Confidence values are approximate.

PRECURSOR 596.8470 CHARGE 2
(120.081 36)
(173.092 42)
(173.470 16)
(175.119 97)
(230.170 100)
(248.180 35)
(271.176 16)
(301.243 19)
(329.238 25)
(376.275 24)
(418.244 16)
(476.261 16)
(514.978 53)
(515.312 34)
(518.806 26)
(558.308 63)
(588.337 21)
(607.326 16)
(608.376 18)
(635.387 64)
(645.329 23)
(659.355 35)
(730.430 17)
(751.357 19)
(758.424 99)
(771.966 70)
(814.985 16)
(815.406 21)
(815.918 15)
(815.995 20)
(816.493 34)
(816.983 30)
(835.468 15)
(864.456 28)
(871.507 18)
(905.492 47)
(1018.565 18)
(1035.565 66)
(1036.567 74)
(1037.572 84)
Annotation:
| m/z | ion |
|---|---|
| 175.119 | y1 |
| 635.387 | y5 |
| 864.456 | y7 |
| 329.238 | b1 |
| 558.308 | b3 |
| 659.355 | b4 |
| 758.424 | b5 |
| 905.492 | b6 |
| 271.176 | y2-NH3 |
| 418.244 | y3-NH3 |
| 301.243 | a1 |
| 730.430 | a5 |
| 588.337 | precursor-NH3²⁺ |
| 120.081 | imm F |
| 230.170 | whole tag |
Candidates:
  (tmt)-VNDTVFLR: 0.99
PTMs: a TMT 6/10/11-plex tag on the N-terminus
Explained intensity: 46%
Protein's organism: Chaetomium thermophilum
Measured neutral mass: 1191.679 Da
Stretches of unproven order: N2-D3

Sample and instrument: The sample under study is from Thermochaetoides thermophila. The protease here was trypsin. Instrument used: Q Exactive Plus. Fragmentation used: HCD.